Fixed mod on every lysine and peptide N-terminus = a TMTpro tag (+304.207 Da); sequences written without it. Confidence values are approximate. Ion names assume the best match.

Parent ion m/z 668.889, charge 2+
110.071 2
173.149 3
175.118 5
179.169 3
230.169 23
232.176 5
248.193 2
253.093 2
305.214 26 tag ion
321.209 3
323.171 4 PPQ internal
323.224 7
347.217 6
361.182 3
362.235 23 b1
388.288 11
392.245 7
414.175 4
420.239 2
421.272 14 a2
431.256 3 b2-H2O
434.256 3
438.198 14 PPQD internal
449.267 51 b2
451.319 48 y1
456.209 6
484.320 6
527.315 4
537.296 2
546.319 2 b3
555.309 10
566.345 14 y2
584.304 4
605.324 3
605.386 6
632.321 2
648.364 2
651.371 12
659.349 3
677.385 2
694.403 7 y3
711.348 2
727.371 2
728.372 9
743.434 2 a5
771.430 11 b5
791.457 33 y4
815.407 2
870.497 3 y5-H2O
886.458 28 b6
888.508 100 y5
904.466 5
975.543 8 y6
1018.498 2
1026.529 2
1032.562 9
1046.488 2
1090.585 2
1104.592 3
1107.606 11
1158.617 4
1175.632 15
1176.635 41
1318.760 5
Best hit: GSPPQDK
Reliability: high, 99%
Calculated mass: 1335.7644 Da
Matched intensity: 59%
Backbone bonds with an ion: 6 of 6
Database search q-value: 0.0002
Observed mass: 1335.763 Da
Order taken from the database: none

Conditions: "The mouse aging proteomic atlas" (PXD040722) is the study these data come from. Origin (species): Mus musculus. Conditions of this sample: strain: C57BL/6J; genotype: wild type; mixed in run: ages 6, 15, 24 and 30 months. Digested with trypsin. The mass spectrometer used for acquisition was Orbitrap Fusion Lumos.